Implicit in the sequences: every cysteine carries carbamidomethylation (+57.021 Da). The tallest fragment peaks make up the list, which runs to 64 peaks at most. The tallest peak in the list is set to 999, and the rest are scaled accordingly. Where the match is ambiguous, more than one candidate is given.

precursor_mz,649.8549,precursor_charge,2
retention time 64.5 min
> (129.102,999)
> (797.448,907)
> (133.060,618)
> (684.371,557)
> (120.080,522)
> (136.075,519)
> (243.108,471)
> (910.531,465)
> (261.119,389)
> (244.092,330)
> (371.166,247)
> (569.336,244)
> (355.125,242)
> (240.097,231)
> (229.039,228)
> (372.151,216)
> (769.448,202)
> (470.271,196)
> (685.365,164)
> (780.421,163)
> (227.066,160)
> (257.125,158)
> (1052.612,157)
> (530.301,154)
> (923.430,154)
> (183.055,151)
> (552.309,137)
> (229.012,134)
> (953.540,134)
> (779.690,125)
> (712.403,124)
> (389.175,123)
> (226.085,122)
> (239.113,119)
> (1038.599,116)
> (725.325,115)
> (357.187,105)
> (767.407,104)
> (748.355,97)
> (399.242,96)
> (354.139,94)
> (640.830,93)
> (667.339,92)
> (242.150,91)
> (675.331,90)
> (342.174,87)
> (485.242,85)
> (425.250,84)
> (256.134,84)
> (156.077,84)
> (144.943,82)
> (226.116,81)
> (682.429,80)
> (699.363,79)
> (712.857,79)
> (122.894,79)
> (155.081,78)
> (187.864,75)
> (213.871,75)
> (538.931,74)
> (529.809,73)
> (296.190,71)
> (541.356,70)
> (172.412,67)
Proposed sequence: KNNLVDIIQQN
Reliability: 0.99
Modified residues: none; Chemical formula: C55H95N17O19; Intensity explained: 45%; Backbone bonds with an ion: 8 of 10; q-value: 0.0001; Species: Homo sapiens; Neutral mass: 1297.695 Da; Residues the ladder does not order: K1-N3
Matched peaks:
  133.060 y1
  261.119 y2
  389.175 y3
  357.187 b3
  470.271 b4
  569.336 b5
  684.371 b6
  797.448 b7
  910.531 b8
  1038.599 b9
  243.108 y2-H2O
  244.092 y2-NH3
  371.166 y3-H2O
  372.151 y3-NH3
  226.116 b2-NH3
  552.309 b5-NH3
  667.339 b6-NH3
  780.421 b7-NH3
  342.174 int(NNL)

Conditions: Sample source (organism): Homo sapiens. Conditions of this sample: material: frontal cortex; clinical group: Alzheimer's disease. The proteins underwent Lys-N digestion. Instrument: Orbitrap Eclipse; fragmentation: HCD.